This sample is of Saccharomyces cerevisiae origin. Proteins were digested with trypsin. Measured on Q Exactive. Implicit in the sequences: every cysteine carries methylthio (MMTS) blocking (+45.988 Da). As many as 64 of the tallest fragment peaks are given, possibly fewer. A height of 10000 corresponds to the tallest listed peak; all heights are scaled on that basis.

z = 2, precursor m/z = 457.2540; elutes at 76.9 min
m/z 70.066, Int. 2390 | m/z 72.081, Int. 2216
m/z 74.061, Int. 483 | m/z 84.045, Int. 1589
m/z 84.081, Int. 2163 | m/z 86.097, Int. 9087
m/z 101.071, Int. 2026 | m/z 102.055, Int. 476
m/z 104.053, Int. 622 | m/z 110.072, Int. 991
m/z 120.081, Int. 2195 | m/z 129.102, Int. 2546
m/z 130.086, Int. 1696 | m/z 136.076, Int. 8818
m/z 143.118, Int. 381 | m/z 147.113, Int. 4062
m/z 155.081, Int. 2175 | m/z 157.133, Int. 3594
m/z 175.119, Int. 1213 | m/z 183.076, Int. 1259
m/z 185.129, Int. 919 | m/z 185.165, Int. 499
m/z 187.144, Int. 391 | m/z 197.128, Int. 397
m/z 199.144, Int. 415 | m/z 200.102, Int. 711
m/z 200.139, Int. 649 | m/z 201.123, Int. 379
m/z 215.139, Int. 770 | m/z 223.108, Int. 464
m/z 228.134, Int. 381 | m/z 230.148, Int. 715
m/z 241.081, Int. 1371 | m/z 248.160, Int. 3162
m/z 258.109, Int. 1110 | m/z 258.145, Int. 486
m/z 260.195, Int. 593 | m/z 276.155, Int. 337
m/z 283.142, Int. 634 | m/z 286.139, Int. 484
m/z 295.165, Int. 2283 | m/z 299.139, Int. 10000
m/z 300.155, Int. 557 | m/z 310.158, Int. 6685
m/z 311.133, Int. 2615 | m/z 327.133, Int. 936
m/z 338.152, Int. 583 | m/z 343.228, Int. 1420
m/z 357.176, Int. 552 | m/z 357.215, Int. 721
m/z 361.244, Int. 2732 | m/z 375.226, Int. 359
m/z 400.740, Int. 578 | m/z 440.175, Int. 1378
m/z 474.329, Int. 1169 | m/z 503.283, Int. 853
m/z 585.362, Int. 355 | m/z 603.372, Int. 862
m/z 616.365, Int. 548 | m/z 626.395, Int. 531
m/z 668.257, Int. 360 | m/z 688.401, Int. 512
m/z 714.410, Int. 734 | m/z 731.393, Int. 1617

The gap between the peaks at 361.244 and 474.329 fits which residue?
The separation is 113.085, consistent with leucine or isoleucine (L/I) at residue mass 113.084.

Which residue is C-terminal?
Lysine, i.e. K.

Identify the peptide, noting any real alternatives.
* [Gln->pyro-Glu]-QAQEILTK, 99%

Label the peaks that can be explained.
74.061 [imm(T)]; 84.045 [a1]; 84.081 [imm(K-NH3)]; 86.097 [imm(L/I)]; 101.071 [imm(Q)]; 102.055 [imm(E)]; 129.102 [y1-H2O]; 130.086 [y1-NH3]; 147.113 [y1]; 155.081 [a2]; 183.076 [b2]; 230.148 [y2-H2O]; 248.160 [y2]; 283.142 [a3]; 311.133 [b3]; 357.215 [y6-H2O²⁺]; 361.244 [y3]; 440.175 [b4]; 474.329 [y4]; 585.362 [y5-H2O]; 603.372 [y5]; 714.410 [y6-NH3]

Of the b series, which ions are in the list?
b2, b3 and b4.

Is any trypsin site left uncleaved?
Zero missed sites.